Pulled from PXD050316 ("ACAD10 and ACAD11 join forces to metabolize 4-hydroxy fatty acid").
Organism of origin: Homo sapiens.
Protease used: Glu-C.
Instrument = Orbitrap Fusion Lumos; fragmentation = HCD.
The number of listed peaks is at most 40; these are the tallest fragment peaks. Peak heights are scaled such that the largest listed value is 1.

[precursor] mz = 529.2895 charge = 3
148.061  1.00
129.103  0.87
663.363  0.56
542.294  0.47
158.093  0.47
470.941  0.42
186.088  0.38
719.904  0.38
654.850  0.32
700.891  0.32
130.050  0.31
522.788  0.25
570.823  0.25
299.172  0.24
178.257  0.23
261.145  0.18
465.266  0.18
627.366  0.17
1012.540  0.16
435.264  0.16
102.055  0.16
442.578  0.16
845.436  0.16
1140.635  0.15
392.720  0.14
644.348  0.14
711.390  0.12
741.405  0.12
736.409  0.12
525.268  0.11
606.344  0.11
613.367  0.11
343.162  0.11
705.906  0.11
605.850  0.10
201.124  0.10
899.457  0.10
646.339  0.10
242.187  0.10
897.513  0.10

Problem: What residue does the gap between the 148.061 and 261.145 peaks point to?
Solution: Taking the difference yields 113.084, in agreement with leucine or isoleucine (L/I), residue mass 113.084.

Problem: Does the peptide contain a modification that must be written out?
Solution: The answer is no.

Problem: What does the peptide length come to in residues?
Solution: Peptide length = 14 residues.

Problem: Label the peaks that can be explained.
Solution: 148.061 (y1) | 261.145 (y2) | 845.436 (y7) | 522.788 (y9^2+) | 644.348 (y11^2+) | 700.891 (y12^2+) | 736.409 (y13^2+) | 186.088 (b2) | 299.172 (b3) | 542.294 (b5) | 605.850 (b11^2+) | 663.363 (b12^2+) | 719.904 (b13^2+) | 130.050 (y1-H2O) | 525.268 (b5-NH3) | 654.850 (b12-NH3^2+) | 711.390 (b13-NH3^2+) | 158.093 (a2) | 242.187 (int. LK) | 343.162 (int. LND) | 102.055 (Imm-E)

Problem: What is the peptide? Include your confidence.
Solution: NALKDAKNKLNDLE, 95%

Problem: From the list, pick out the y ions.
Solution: y1, y2, y7, y9, y11, y12 and y13.